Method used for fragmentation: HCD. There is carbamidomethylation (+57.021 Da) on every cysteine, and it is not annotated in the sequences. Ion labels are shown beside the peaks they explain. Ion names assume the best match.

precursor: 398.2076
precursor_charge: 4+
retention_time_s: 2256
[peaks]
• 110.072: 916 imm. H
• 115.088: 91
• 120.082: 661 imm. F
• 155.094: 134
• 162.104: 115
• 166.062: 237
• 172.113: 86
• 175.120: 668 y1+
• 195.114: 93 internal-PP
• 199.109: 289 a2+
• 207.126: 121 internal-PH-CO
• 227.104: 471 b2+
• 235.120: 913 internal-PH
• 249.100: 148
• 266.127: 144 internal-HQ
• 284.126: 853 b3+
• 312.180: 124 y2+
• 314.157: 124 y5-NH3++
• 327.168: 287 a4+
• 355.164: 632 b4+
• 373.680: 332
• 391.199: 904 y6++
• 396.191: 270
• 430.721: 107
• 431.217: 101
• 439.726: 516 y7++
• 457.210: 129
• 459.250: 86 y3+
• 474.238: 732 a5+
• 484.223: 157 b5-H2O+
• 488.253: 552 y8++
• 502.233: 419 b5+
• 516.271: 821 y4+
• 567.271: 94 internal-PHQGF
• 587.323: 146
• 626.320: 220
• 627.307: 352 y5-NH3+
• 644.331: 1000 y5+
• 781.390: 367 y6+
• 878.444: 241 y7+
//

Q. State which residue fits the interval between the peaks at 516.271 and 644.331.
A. That is a gap of 128.060, so it matches glutamine (Q) (residue mass 128.059).

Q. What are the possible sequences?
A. PEGAFLPPHQGFHR
ID confidence: secure, 99%

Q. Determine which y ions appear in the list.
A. y1, y2, y3, y4, y5, y6, y7 and y8.

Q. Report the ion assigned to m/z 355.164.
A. You are looking at b4+ at m/z 355.164, which corresponds to the first 4 residues (PEGA), charge 1+.

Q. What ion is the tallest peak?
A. That peak, m/z 644.331, is y5+: the last 5 residues (QGFHR), charge 1+.